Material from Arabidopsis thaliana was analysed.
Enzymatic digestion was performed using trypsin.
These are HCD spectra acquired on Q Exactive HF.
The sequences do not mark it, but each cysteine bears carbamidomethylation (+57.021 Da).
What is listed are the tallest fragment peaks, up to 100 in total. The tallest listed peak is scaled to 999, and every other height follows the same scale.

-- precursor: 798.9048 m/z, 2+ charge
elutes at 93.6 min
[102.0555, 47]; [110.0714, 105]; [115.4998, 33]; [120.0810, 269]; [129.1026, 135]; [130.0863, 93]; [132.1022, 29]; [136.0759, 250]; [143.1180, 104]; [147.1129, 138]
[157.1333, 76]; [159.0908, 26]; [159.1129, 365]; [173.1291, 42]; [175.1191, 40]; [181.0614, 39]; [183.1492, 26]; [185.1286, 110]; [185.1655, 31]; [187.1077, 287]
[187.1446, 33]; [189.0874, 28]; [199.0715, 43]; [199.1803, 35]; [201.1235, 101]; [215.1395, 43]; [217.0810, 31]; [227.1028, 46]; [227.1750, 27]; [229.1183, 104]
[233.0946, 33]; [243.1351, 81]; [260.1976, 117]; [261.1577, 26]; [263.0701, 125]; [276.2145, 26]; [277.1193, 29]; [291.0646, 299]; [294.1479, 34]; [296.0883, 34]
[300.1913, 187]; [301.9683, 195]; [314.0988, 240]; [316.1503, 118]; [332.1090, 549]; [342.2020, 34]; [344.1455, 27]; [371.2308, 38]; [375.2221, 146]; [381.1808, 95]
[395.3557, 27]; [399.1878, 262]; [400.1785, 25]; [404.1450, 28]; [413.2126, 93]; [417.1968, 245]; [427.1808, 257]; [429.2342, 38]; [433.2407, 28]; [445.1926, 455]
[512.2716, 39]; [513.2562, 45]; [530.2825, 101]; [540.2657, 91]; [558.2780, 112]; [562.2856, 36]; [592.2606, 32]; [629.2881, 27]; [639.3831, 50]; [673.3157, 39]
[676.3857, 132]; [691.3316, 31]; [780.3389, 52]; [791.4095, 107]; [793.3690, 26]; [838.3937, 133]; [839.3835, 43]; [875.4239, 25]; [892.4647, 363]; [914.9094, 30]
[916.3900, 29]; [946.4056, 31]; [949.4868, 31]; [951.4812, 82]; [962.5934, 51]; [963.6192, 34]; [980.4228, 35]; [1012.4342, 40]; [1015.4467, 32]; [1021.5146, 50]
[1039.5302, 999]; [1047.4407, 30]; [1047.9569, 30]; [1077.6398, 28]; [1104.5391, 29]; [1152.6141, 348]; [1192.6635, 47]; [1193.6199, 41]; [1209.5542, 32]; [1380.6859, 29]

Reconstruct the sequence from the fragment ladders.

The neutral mass calculated from the precursor m/z 798.9048 and charge 2+ is 1595.795 Da.

Stepping through the y ions from the C-terminus, beginning from water plus a proton (19.018):
y1 147.1129: +128.0951 = K
y2 260.1976: +113.0847 = L/I
y3 375.2221: +115.0245 = D
y ion 676.3857: +301.1636 = an unassigned stretch
y ion 791.4095: +115.0238 = D
y ion 892.4647: +101.0552 = T
y ion 1039.5302: +147.0655 = F
y ion 1152.6141: +113.0839 = L/I
Intact peptide (MH+) less the final y ion: 444.19 = an unassigned stretch

Here is the b series, read from the N-terminus and starting from a proton (1.007):
b2 217.0810: +216.0737 = a gap consistent with D + T, or E + S
b3 332.1090: +115.0280 = D
b4 445.1926: +113.0836 = L/I
b5 558.2780: +113.0854 = L/I

Putting the steps together: [216.0737]DLLFTD[301.1636]DLK. This is not a full sequence. Read L as L or I.

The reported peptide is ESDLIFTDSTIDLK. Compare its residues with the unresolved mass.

216.0737 Da is ES, whose residues add up to 216.075.
301.1636 Da is STI, whose residues add up to 301.164.
Total: 1595.793 Da calculated, 1595.795 Da from the precursor.

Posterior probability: 99%
Peak assignments: 147.1129 y1; 260.1976 y2; 375.2221 y3; 676.3857 y6; 791.4095 y7; 892.4647 y8; 1039.5302 y9; 1152.6141 y10; 217.0810 b2; 332.1090 b3; 445.1926 b4; 558.2780 b5; 129.1026 y1-H2O; 130.0863 y1-NH3; 875.4239 y8-NH3; 1021.5146 y9-H2O; 199.0715 b2-H2O; 314.0988 b3-H2O; 427.1808 b4-H2O; 540.2657 b5-H2O; 102.0555 a1; 189.0874 a2; 417.1968 a4; 530.2825 a5; 187.1446 internal-TI-CO; 199.1803 internal-LI-CO; 201.1235 internal-DL-CO; 215.1395 internal-TI; 227.1750 internal-LI; 229.1183 internal-DL; 261.1577 internal-IF; 316.1503 internal-SDL; 342.2020 internal-DLI; 429.2342 internal-SDLI; 120.0810 F immonium